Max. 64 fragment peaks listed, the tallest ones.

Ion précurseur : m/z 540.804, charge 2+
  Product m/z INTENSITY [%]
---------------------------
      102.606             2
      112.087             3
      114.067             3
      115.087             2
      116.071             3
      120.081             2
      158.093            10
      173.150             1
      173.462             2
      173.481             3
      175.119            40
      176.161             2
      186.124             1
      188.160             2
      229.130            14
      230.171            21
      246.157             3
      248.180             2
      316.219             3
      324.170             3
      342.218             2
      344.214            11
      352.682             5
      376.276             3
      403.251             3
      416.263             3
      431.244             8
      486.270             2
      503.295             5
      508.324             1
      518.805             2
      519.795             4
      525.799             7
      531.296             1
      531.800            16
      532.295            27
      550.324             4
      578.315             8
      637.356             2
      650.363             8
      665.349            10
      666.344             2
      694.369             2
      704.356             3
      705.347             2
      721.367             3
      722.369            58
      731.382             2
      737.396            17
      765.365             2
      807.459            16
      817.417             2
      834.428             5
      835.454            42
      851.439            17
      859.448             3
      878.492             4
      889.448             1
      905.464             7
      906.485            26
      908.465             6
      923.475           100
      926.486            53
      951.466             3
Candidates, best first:
#1 (+229.16)-NSFSGLAR, probability 99%
Modified residues: a TMT 6/10/11-plex tag on the N-terminus; Formula: C44[13C]4H78N13[15N]O14
Ion assignments: 112.087 imm(R-NH3), 120.081 imm(F), 158.093 y1-NH3, 175.119 y1, 229.130 y2-NH3, 230.171 intact tag, 246.157 y2, 316.219 a1, 342.218 y3-NH3, 344.214 b1, 403.251 a2, 416.263 y4, 431.244 b2, 486.270 y5-NH3, 503.295 y5, 531.800 prec-H2O 2+, 532.295 prec-NH3 2+, 550.324 a3, 578.315 b3, 637.356 a4, 650.363 y6, 665.349 b4, 694.369 a5, 704.356 b5-H2O, 705.347 b5-NH3, 722.369 b5, 737.396 y7, 807.459 a6, 835.454 b6, 878.492 a7, 906.485 b7

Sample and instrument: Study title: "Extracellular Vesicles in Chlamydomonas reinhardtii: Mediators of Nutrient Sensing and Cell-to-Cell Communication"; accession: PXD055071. The sample was prepared from Chlamydomonas reinhardtii. The sample: material: extracellular vesicles from culture medium. Proteolysis: trypsin. Instrument: Orbitrap Fusion (fragmentation by HCD).